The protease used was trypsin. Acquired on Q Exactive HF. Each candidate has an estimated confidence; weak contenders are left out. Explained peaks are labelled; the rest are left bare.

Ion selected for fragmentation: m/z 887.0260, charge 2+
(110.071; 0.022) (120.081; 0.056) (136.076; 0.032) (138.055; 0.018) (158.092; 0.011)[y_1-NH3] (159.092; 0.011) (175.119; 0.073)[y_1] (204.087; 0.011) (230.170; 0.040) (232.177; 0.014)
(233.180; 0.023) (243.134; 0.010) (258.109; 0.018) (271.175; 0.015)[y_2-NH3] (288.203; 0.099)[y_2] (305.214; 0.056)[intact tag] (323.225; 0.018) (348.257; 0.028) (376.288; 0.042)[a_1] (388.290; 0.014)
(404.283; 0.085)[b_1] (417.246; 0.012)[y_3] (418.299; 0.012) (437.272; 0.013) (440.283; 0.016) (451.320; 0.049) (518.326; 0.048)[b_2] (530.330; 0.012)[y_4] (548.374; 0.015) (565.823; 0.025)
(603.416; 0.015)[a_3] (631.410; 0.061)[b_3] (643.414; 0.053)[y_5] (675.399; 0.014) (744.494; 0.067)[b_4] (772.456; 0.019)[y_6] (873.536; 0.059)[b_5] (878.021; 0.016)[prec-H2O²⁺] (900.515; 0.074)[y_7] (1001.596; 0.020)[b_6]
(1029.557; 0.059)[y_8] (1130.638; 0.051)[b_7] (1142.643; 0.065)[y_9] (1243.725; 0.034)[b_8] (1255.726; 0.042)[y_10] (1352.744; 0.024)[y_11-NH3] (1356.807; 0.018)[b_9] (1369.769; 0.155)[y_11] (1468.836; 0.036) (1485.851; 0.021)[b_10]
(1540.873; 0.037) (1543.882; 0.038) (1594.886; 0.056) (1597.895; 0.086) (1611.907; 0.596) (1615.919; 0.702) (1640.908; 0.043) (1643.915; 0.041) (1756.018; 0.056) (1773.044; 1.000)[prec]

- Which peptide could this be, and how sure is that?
  [TMTpro]-VNLLEQELLELR
Estimated probability: 99%

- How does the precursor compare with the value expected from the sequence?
  With a calculated m/z of 887.0257, the error comes to +0.3 ppm.

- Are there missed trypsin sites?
  No, none.

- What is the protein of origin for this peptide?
  Leucine zipper putative tumor suppressor 1 (Lzts1, Q8CFC9), residues 466 to 477.

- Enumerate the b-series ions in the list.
  b1, b2, b3, b4, b5, b6, b7, b8, b9 and b10.